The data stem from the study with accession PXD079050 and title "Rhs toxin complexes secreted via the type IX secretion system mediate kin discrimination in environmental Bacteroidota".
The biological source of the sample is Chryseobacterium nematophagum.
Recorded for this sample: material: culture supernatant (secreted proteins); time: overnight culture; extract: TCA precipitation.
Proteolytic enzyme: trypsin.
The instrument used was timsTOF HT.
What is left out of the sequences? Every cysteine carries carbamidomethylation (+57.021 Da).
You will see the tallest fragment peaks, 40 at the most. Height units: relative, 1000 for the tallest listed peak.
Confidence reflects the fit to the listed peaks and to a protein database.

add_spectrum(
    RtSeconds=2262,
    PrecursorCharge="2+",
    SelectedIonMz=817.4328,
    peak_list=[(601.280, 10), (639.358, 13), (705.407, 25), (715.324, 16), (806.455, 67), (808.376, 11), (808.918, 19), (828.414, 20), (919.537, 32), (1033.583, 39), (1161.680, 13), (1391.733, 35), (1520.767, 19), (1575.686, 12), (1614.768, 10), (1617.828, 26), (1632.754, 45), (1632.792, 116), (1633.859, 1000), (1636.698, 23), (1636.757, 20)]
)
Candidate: IEDDKNITGFVINR (confidence 0.99)
Modifications: none
Calculated monoisotopic mass: 1632.8471 Da
Mass error: +2.4 ppm
Share of listed intensity explained: 82%
Cleavages seen: 7 of 13
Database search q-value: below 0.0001
Measured neutral mass: 1632.851 Da
Identified fragments:
y6 705.407
y7 806.455
y8 919.537
y9 1033.583
y10 1161.680
y12 1391.733
y13 1520.767
b5 601.280
b6 715.324
b7 828.414
precursor-NH3²⁺ 808.918
precursor 1633.859